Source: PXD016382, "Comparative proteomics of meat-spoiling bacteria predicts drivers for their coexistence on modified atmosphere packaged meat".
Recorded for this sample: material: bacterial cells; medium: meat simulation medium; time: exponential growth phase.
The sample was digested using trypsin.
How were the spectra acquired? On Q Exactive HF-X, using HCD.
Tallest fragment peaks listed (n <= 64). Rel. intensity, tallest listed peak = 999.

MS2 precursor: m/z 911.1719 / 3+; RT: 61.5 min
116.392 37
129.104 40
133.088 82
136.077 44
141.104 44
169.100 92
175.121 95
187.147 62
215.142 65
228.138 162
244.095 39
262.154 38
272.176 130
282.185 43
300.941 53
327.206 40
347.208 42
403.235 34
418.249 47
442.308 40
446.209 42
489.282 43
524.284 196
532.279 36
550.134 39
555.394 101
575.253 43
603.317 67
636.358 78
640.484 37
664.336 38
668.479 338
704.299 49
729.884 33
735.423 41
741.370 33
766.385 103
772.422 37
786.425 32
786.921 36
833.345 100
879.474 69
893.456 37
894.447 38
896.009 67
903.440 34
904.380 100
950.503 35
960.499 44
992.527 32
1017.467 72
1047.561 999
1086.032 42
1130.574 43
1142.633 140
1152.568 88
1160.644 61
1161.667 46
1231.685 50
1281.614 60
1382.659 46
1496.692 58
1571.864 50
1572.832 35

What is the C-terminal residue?
Arginine [R].

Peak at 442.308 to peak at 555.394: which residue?
The gap is 113.086, which matches leucine or isoleucine (L/I), residue mass 113.084.

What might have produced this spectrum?
KVTILIPAYNEEEAIPALYAELDR
Estimated confidence: 99%
Next best: -

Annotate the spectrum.
imm. Y	136.077
int PA-28	141.104
int PA	169.100
y1	175.121
int TI-28	187.147
int TI	215.142
int NE	244.095
int IPA	282.185
y3	403.235
b4	442.308
int PAYN	446.209
y9^2	524.284
y4	532.279
b5	555.394
int PAYNE	575.253
y5	603.317
a6	640.484
b6	668.479
int PAYNEE	704.299
y6	766.385
b14^2	786.425
b14^2+i	786.921
y7	879.474
y8	950.503
y9	1047.561
y10-18	1142.633
y10	1160.644
y11	1231.685
b14	1571.864
Probable second peptide in the scan: INVNTEC(cam)QEVFAAATR [z=2] - b2 228.138, b3 327.206, y3 347.208, y4 418.249, y5 489.282, y6 636.358, y7 735.423, y9 992.527, y10 1152.568, y11 1281.614, y12 1382.659, y13 1496.692